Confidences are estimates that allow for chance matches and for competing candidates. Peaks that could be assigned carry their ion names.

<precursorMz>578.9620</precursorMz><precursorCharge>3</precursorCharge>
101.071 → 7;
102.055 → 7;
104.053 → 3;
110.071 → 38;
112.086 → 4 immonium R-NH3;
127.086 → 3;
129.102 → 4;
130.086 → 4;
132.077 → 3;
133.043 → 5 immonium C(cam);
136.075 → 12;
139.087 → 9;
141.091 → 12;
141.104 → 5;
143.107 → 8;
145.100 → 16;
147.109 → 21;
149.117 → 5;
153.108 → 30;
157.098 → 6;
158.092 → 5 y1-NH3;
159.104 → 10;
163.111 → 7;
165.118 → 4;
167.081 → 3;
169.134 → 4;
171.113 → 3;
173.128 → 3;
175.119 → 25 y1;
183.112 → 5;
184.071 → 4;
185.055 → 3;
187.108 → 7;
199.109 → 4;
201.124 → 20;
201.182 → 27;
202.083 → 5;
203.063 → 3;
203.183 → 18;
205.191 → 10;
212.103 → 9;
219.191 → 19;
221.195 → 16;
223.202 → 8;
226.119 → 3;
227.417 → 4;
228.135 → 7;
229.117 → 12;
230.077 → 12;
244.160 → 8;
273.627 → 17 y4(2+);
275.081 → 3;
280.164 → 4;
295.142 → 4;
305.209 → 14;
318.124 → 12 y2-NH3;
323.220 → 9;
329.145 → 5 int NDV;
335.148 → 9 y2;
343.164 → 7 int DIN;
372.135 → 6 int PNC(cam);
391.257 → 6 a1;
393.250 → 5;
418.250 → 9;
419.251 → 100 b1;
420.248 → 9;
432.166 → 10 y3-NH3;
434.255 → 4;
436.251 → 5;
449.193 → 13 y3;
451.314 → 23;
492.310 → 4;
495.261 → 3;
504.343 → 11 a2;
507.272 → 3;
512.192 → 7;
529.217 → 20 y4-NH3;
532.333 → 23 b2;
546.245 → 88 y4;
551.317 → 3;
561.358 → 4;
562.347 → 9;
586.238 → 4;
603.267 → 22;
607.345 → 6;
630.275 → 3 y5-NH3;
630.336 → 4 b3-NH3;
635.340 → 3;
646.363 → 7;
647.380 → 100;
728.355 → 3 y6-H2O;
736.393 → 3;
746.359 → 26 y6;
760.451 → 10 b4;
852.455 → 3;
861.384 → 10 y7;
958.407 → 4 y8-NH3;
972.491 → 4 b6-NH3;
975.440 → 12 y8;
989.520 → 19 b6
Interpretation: (itraq8)-NIDINDVTPNC(cam)R 99%
Modified residues: an iTRAQ 8-plex tag on the N-terminus and carbamidomethylation on C11; Chemical formula: C64[13C]7H119N22[15N]O25S; Precursor error: -1.8 ppm; Share of listed intensity explained: 40%; Backbone bonds with an ion: 9 of 11; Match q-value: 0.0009; Precursor neutral mass: 1733.864 Da; Stretches of unproven order: D3-I4, V7-T8

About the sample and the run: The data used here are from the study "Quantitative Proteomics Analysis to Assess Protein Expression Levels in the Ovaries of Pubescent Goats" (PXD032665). Organism: Capra hircus. Digestion: trypsin. Instrument: Q Exactive HF.